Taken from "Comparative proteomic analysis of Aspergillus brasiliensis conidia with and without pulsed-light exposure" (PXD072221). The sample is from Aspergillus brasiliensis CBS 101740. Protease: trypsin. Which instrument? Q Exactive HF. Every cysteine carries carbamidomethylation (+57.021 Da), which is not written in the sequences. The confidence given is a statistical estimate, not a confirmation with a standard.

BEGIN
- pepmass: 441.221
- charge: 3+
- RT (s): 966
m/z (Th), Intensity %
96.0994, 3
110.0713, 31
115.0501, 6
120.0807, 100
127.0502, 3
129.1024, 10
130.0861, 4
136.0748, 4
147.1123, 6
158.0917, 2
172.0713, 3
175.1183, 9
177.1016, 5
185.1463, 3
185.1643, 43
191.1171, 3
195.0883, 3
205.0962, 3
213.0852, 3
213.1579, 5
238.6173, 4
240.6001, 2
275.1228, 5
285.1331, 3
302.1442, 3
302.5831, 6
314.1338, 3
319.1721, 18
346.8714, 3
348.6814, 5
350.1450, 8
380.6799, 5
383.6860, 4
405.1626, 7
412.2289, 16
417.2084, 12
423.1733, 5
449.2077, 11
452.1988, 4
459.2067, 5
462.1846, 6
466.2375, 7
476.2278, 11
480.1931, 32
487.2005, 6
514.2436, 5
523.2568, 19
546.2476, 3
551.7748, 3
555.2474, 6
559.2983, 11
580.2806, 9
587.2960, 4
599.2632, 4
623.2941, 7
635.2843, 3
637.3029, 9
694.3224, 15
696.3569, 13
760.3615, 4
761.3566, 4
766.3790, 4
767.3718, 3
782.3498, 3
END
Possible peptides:
#1 VIPDHHFPGM[+15.9949]R: near certain, 99%
Calculated monoisotopic mass: 1320.6397 Da; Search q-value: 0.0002; Protein match: Catalase (ASPBRDRAFT_35995, A0A1L9UYS1); Location: 591-601; Protein's organism: Aspergillus brasiliensis; Precursor neutral mass: 1320.641 Da; Order not fixed by the main ion series: V1-I2, P3-D4, P8-M10
Ions assigned: 110.0713 [imm(H)]; 120.0807 [imm(F)]; 158.0917 [y(1)-NH3]; 175.1183 [y(1)]; 185.1643 [a(2)]; 213.0852 [int. PD]; 213.1579 [b(2)]; 238.6173 [y(4)++]; 275.1228 [int. HH]; 285.1331 [int. HF]; 348.6814 [y(6)-CH4SO++]; 350.1450 [int. PDH]; 380.6799 [y(6)++]; 412.2289 [y(4)-CH4SO]; 417.2084 [y(7)-CH4SO++]; 449.2077 [y(7)++]; 476.2278 [y(4)]; 487.2005 [int. PDHH]; 546.2476 [y(9)-H2O++]; 555.2474 [y(9)++]; 559.2983 [y(5)-CH4SO]; 623.2941 [y(5)]; 696.3569 [y(6)-CH4SO]; 760.3615 [y(6)]
Probably co-isolated: HGGGGGGFGGGGFGSR [z=3] - 195.0883 [b(2)]; 319.1721 [y(3)]; 423.1733 [b(6)]; 466.2375 [y(4)]; 480.1931 [b(7)]; 523.2568 [y(5)]; 580.2806 [y(6)]; 637.3029 [y(7)]; 694.3224 [y(8)]